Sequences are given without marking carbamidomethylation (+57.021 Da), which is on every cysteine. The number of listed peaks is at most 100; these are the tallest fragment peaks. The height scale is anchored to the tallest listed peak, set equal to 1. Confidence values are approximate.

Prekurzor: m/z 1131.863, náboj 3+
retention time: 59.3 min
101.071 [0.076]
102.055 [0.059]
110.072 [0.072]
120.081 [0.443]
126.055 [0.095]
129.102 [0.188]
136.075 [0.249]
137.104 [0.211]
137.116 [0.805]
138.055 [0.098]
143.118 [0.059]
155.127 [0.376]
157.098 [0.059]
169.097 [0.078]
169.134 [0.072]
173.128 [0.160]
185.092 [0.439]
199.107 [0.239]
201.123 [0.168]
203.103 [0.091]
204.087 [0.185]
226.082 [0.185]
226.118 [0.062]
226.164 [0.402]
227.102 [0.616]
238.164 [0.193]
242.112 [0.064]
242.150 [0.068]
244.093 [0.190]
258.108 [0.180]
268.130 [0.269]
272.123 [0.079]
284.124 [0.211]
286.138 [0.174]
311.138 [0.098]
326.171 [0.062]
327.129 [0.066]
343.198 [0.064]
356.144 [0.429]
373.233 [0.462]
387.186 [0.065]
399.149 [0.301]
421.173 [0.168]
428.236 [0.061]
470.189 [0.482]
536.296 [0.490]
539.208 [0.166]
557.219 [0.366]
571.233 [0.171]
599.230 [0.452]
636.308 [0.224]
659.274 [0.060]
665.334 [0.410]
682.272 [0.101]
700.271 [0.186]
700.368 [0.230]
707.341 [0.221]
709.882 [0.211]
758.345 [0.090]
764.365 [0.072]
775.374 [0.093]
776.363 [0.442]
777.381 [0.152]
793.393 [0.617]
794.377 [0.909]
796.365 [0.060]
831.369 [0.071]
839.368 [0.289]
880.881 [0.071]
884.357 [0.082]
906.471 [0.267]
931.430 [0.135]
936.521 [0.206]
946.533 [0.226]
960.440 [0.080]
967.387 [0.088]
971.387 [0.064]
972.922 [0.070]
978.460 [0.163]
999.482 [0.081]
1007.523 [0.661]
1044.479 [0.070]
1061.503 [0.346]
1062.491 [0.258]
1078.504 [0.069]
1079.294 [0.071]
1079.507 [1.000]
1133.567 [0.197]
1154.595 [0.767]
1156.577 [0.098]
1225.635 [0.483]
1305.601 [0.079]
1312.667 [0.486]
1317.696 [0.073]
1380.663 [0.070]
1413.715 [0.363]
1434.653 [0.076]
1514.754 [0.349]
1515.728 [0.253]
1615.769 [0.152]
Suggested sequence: K[Label:13C(6)15N(2)]TPEGDASPSTPEENETTTTSAFTIQEYFAK[Label:13C(6)15N(2)] (high, 99%)
Modifications: a heavy SILAC label on K1 and a heavy SILAC label on K31
Elemental formula: C134[13C]12H221N31[15N]4O57
Calculated monoisotopic mass: 3392.5755 Da
Cleavages seen: 22 of 30
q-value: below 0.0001
From protein: PIN2/TERF1-interacting telomerase inhibitor 1 (PINX1, Q96BK5)
Taxon: Homo sapiens
Fragment annotation: 101.071 is Imm-Q, 102.055 is Imm-E, 120.081 is Imm-F, 136.075 is Imm-Y, 137.116 is y1-H2O+, 155.127 is y1+, 157.098 is int(SP-CO), 185.092 is int(SP), 199.107 is int(TP), 203.103 is int(TT), 226.082 is int(EN-H2O), 226.164 is y2+, 227.102 is int(PE), 238.164 is b2+, 242.150 is int(IQ), 244.093 is int(EN), 258.108 is int(QE), 268.130 is int(PST-H2O), 272.123 is int(SPS), 284.124 is int(PEG), 286.138 is int(PST), 311.138 is int(YF), 343.198 is int(TIQ), 356.144 is int(PEE), 373.233 is y3+, 399.149 is int(PEGD), 421.173 is int(QEY), 470.189 is int(PEEN), 536.296 is y4+, 557.219 is int(PEGDAS), 599.230 is int(PEENE), 636.308 is b6+, 665.334 is y5+, 707.341 is b7+, 776.363 is b8-H2O+, 793.393 is y6+, 794.377 is b8+, 839.368 is b16++, 880.881 is b17-H2O++, 906.471 is y7+, 960.440 is b10-H2O+, 978.460 is b10+, 1007.523 is y8+, 1061.503 is b11-H2O+, 1062.491 is b11-NH3+, 1079.507 is b11+, 1154.595 is y9+, 1225.635 is y10+, 1305.601 is b13+, 1312.667 is y11+, 1413.715 is y12+, 1434.653 is b14+, 1514.754 is y13+

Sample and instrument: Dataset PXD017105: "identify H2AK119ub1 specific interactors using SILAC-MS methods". Source organism: Homo sapiens. Recorded for this sample: strain: HEK293T; material: nuclear extract pull-down; extract: mononucleosome pull-down, in-gel digest; bait: H2AK119ub1 mononucleosome and unmodified H2A mononucleosome mixed. The peptides result from digestion with trypsin. Mass spectrometer Q Exactive, fragmentation HCD.